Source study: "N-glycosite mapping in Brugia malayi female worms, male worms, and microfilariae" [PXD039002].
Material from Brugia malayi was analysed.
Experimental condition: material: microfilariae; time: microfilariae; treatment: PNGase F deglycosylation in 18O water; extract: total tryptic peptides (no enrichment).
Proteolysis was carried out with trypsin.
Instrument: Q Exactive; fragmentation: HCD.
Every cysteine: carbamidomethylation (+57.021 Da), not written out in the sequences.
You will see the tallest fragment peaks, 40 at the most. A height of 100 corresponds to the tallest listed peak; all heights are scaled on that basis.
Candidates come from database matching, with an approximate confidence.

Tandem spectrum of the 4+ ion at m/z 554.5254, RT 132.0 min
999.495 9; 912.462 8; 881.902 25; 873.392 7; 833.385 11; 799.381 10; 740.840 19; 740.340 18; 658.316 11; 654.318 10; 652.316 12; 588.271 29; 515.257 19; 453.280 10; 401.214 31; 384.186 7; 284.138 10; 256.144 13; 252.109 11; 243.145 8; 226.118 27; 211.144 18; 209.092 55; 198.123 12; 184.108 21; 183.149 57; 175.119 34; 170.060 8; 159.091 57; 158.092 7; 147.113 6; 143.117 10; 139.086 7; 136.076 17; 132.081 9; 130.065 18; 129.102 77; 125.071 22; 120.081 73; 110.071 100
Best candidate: NKPLPWGDGNHSLFHNPER (99%)
Molecular formula: C99H143N31O28
Mass error: +0.3 ppm
Intensity explained: 71%
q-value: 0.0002
From protein: BMA-TAG-174 (Bma-tag-174, A0A0H5SFF6)
Protein positions: 102-120
Order not fixed by the main ion series: N1-K2, P3-L4, G7-D8, G9-H11, P17-E18
Peaks accounted for: y1 +R at 175.119, y3 +PE at 401.214, y4 +N at 515.257, y5 +H at 652.316, y6 +F at 799.381, y7 +L at 912.462, y8 +S at 999.495, y11++ +GNH at 654.318, y13++ +GD at 740.340, y14++ +W at 833.385, y15++ +P at 881.902, y15+++ at 588.271, y17+++ +PL at 658.316, b2 +NK at 243.145, b4 +PL at 453.280, y1-NH3 at 158.092, y3-NH3 at 384.186, y15-NH3++ at 873.392, b2-NH3 at 226.118, internal PL-CO at 183.149, internal PL at 211.144, internal NH at 252.109, internal PW-CO at 256.144, internal PW at 284.138, imm H at 110.071, imm F at 120.081, imm W at 159.091, y13++ 13C at 740.840